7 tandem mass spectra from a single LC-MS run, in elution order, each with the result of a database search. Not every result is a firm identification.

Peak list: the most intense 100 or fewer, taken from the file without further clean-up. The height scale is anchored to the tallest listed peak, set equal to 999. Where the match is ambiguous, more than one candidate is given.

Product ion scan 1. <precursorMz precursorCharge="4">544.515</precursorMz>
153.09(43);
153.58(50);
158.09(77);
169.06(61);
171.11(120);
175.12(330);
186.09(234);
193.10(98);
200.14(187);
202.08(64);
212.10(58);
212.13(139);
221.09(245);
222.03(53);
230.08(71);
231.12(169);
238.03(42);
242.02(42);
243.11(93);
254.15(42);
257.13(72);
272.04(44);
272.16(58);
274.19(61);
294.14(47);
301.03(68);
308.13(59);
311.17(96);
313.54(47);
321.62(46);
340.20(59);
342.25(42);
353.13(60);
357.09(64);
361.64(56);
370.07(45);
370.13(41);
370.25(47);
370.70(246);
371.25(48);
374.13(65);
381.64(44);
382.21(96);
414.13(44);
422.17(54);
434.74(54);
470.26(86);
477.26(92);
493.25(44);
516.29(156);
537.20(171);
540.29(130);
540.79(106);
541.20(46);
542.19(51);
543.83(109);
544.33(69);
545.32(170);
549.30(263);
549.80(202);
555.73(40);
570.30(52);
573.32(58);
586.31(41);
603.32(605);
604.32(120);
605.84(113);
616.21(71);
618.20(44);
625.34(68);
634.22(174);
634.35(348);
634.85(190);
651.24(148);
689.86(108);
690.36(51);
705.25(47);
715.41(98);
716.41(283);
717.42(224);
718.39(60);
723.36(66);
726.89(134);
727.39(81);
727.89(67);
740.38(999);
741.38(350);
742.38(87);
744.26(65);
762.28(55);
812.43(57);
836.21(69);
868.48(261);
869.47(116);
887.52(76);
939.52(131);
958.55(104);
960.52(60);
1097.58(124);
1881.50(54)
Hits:
1. YGSNDNAGQGLGTAKHSNQVR isolated at M+1 (99%)
Formula: C88H140N32O33 | Calculated mass: 2173.0261 Da | Explained intensity: 67% | Organism: Nitrospira moscoviensis
Peak assignments: 740.38: y6, 603.32: y5, 741.38: y6 13C, 634.35: y12²⁺, 175.12: y1, 549.30: y10²⁺, 868.48: y7, 370.70: y6²⁺, 221.09: b2, 186.09: internal-NA, 549.80: y10²⁺ 13C, 634.85: y12²⁺ 13C, 200.14: internal-AK, 634.22: b6-NH3, 537.20: b5, 516.29: y4, 651.24: b6, 726.89: y14²⁺, 939.52: y8, 540.29: y10-H2O²⁺, 1097.58: y10, 171.11: internal-GL, 604.32: y5 13C, 869.47: y7 13C, 605.84: y11²⁺, 689.86: y13-NH3²⁺, 193.10: a2, 243.11: internal-NQ, 742.38: y6 13C2, 470.26: y8²⁺, 727.39: y14²⁺ 13C, 158.09: y1-NH3, 257.13: internal-AGQ, 230.08: internal-ND, 625.34: y12-H2O²⁺, 727.89: y14²⁺ 13C2, 723.36: y6-NH3, 374.13: internal-GSND, 202.08: internal-SN, 274.19: y2, 308.13: b3, 272.16: internal-LGT, 762.28: b8-NH3, 422.17: b4, 434.74: y7²⁺, 705.25: b7-NH3, 254.15: internal-LGT-H2O

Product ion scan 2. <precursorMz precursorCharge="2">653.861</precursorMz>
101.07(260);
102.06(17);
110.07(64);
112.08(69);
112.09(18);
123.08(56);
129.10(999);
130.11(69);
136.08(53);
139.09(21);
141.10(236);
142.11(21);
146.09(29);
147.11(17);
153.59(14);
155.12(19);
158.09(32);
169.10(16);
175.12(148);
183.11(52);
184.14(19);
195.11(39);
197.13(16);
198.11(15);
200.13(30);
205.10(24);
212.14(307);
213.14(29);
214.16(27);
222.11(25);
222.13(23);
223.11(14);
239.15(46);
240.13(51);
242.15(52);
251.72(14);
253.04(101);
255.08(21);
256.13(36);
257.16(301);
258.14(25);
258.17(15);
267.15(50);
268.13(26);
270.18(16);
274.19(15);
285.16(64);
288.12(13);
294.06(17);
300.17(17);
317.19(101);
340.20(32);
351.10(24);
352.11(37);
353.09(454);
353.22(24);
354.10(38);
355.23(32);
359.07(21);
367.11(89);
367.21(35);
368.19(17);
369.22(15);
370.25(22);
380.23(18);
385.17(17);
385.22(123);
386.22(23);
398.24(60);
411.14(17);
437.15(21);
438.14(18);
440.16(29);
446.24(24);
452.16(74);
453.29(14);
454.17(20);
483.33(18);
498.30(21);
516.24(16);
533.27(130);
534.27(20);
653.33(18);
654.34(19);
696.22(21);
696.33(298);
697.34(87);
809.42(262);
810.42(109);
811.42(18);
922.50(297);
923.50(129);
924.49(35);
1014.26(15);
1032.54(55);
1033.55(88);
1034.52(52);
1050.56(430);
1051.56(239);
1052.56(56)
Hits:
1. AK[Carbamidomethyl]QLLYSEAAR (45%)
2. [Carbamidomethyl]-AKQLLYSEAAR (25%)
Localization is not certain.
Peak assignments for the first candidate: 1050.56: y9, 257.16: b2, 696.33: y6, 922.50: y8, 809.42: y7, 101.07: imm(Q), 1051.56: y9 13C, 175.12: y1, 533.27: y5, 923.50: y8 13C, 385.22: b3, 810.42: y7 13C, 317.19: y3, 697.34: y6 13C, 1052.56: y9 13C2, 1032.54: y9-H2O, 136.08: imm(Y), 240.13: b2-NH3, 239.15: b2-H2O, 367.21: b3-H2O, 158.09: y1-NH3, 355.23: internal-QLL, 446.24: y4, 386.22: b3 13C, 498.30: b4, 534.27: y5 13C, 112.09: imm(R-NH3), 811.42: y7 13C2, 300.17: y3-NH3, 102.06: imm(E), 368.19: b3-NH3, 516.24: y5-NH3, 288.12: internal-SEA

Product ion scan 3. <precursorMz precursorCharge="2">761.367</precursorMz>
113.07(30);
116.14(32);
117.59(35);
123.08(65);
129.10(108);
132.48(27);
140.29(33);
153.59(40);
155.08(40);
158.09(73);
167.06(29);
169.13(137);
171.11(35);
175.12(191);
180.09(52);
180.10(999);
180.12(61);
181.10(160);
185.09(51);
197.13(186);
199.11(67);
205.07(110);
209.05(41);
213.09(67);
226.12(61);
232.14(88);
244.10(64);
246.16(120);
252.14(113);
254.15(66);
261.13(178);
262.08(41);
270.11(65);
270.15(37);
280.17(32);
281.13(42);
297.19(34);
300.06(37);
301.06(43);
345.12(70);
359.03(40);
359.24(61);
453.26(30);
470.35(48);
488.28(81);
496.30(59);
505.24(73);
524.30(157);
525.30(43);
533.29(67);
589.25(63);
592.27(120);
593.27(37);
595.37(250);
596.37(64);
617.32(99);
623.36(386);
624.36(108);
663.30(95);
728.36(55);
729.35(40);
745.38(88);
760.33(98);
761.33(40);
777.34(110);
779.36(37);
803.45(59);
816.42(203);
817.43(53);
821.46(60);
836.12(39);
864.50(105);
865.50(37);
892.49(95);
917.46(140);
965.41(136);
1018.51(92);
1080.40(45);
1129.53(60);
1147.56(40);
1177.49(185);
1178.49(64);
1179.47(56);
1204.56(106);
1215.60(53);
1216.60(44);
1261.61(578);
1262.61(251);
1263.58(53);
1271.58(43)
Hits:
1. LM[Oxidation]GGT[Formyl]TTAQEEIAR (85%)
Formula: C61H104N18O25S | Calculated mass: 1520.7141 Da | Explained intensity: 33% | Organism: Nitrospira moscoviensis
Peak assignments: 1261.61: y12, 1262.61: y12 13C, 816.42: y7, 175.12: y1, 197.13: b2-CH4SO, 261.13: b2, 917.46: y8, 246.16: y2, 777.34: b8, 1204.56: y11, 617.32: y5, 1018.51: y9, 745.38: y6, 488.28: y4, 158.09: y1-NH3, 254.15: b3-CH4SO, 359.24: y3, 1129.53: y10-H2O, 728.36: y6-NH3, 817.43: y7 13C, 262.08: internal-M[Oxidation]GG, 1147.56: y10

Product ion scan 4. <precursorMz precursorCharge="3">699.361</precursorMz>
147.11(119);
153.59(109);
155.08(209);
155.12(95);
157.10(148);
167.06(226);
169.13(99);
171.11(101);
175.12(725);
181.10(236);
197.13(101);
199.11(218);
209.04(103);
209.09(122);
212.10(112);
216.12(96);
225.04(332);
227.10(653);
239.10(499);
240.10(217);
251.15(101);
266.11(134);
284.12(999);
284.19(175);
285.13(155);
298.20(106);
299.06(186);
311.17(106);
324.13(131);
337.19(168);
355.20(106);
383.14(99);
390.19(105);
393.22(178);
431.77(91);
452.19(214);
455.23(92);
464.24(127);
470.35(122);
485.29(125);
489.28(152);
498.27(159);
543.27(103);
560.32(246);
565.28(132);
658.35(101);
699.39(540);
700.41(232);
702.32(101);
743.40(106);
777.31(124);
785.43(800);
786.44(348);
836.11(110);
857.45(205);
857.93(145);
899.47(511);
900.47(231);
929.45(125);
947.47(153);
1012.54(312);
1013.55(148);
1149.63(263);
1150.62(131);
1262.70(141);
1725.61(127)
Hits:
1. [Formyl]-TPGVGEHQLHINPQAAKDR (85%)
Formula: C89H142N30O29 | Calculated mass: 2095.0559 Da | Explained intensity: 59%
Peak assignments: 284.12: b3, 785.43: y7, 175.12: y1, 227.10: b2, 899.47: y8, 786.44: y7 13C, 1012.54: y9, 1149.63: y10, 560.32: y5, 900.47: y8 13C, 199.11: a2, 452.19: internal-GEHQ, 155.08: internal-PG, 857.45: y15²⁺, 393.22: y7²⁺, 498.27: y9-NH3²⁺, 285.13: b3 13C, 947.47: b9, 489.28: y4, 1013.55: y9 13C, 157.10: internal-GV, 1262.70: y11, 266.11: b3-H2O, 324.13: internal-GEH, 1150.62: y10 13C, 929.45: b9-H2O, 209.09: b2-H2O, 212.10: internal-NP, 311.17: internal-PGVG, 251.15: internal-LH

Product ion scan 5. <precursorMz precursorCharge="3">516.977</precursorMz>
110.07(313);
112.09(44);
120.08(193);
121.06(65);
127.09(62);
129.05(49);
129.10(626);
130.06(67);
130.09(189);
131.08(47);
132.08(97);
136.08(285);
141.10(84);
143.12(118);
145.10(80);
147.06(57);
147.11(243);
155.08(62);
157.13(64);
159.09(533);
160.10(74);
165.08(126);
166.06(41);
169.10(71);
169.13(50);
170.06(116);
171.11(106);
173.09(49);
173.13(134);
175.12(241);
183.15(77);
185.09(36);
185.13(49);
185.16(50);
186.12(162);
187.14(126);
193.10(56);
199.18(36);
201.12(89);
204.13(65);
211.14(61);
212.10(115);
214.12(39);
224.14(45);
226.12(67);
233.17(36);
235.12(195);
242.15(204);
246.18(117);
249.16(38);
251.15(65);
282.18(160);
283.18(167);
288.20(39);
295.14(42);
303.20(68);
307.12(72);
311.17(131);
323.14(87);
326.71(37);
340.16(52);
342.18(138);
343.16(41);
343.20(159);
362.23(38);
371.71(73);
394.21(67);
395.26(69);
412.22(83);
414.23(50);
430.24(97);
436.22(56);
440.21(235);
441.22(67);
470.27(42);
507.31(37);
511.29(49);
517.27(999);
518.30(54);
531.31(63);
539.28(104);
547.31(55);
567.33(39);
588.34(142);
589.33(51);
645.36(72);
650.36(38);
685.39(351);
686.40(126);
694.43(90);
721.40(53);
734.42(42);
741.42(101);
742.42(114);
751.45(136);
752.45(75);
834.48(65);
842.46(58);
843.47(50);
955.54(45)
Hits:
1. [Carbamidomethyl]-IGNKPIAIPGGVEVK (65%)
2. IGNK[Carbamidomethyl]PIAIPGGVEVK (5%)
Localization is not certain.
Peak assignments for the first candidate: 129.10: y1-H2O, 685.39: y7, 147.11: y1, 130.09: y1-NH3, 343.20: y7²⁺, 588.34: y6, 342.18: b3, 751.45: b7, 686.40: y7 13C, 143.12: a1, 246.18: y2, 171.11: b1, 752.45: b7 13C, 531.31: y5, 734.42: b7-NH3, 470.27: b4, 567.33: b5

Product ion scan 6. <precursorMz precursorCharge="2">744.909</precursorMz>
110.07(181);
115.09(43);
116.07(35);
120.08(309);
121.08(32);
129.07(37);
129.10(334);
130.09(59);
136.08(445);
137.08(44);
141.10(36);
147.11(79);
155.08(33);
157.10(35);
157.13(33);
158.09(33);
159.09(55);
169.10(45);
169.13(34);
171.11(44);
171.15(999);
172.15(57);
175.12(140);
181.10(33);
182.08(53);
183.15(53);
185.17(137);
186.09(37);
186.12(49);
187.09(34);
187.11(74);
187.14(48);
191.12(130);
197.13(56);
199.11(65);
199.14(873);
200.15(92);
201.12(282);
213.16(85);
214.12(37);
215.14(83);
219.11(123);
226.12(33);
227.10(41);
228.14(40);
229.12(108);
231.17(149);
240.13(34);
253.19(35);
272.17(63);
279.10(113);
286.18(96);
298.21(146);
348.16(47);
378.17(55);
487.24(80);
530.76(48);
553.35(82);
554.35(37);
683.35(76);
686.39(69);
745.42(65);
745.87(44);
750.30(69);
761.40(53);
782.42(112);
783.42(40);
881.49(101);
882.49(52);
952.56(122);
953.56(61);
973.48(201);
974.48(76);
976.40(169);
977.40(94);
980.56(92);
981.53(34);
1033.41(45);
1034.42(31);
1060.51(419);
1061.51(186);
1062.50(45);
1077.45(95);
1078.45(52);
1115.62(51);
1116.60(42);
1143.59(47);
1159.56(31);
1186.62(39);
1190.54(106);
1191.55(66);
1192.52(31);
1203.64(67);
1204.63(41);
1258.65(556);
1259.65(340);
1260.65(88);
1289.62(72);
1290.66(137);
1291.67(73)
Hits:
1. VVSPDRLNVYDIV (98%)
Formula: C67H109N17O21 | Calculated mass: 1487.7984 Da | Explained intensity: 42% | Organism: Nitrospira moscoviensis
Peak assignments: 171.15: a2, 199.14: b2, 1258.65: b11, 136.08: imm(Y), 1259.65: b11 13C, 231.17: y2, 1290.66: y11, 952.56: a9, 881.49: b8, 286.18: b3, 980.56: b9, 200.15: b2 13C, 1260.65: b11 13C2, 213.16: y2-H2O, 1291.67: y11 13C, 1203.64: y10, 953.56: a9 13C, 172.15: a2 13C, 378.17: internal-VYD, 137.08: imm(Y) 13C, 1186.62: y10-NH3

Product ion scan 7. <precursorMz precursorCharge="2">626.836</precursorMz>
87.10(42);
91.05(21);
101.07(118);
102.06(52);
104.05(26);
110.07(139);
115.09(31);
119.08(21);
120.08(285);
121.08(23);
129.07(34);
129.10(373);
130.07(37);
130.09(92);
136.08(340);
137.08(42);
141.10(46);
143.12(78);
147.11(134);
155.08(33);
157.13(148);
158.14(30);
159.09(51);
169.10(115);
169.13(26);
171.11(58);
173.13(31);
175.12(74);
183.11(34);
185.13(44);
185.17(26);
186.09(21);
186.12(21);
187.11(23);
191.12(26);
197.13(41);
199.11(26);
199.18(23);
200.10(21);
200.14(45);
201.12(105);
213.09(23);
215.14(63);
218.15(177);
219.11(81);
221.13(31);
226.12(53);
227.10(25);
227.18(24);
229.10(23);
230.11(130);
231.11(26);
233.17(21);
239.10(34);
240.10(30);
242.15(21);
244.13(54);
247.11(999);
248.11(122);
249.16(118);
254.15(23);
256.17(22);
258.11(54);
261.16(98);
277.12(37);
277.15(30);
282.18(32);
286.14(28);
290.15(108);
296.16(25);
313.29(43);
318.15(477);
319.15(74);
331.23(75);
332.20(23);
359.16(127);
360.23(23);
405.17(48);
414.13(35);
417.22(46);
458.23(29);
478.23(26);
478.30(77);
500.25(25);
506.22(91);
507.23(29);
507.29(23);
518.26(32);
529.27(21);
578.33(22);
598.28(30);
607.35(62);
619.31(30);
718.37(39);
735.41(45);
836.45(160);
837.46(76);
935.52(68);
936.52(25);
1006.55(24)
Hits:
1. [Formyl]-FAAVTQEFIAK (85%)
Formula: C59H89N13O17 | Calculated mass: 1251.6499 Da | Explained intensity: 67% | Organism: Nitrospira moscoviensis
Peak assignments: 247.11: b2, 318.15: b3, 129.10: y1-H2O, 120.08: imm(F), 218.15: y2, 836.45: y7, 157.13: internal-IA-CO, 147.11: y1, 230.11: internal-TQ, 359.16: internal-TQE, 248.11: b2 13C, 101.07: imm(Q), 290.15: a3, 201.12: y2-NH3, 130.09: y1-NH3, 506.22: internal-TQEF, 219.11: a2, 143.12: internal-AV-CO, 478.30: y4, 837.46: y7 13C, 331.23: y3, 319.15: b3 13C, 935.52: y8, 607.35: y5, 171.11: internal-AV, 258.11: internal-QE, 102.06: imm(E), 405.17: internal-QEF, 417.22: b4, 200.14: y2-H2O, 735.41: y6, 185.13: internal-IA, 718.37: y6-NH3, 277.12: internal-EF, 518.26: b5, 158.14: internal-IA-CO 13C, 240.10: internal-QE-H2O, 507.23: internal-TQEF 13C, 458.23: internal-VTQE, 231.11: internal-TQ 13C, 500.25: b5-H2O, 229.10: b2-H2O, 121.08: imm(F) 13C, 242.15: internal-AAV

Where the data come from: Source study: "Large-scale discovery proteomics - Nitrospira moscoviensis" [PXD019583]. The analysed material came from Nitrospira moscoviensis. Sample details: strain: M-1; genome: NZ_CP011801.1; material: cells; medium: NOB mineral salts medium with nitrite; setting: membrane bioreactor, steady state; extract: membrane protein fraction (DDM solubilised). The protease used was trypsin. The experiment used Q Exactive as its mass spectrometer.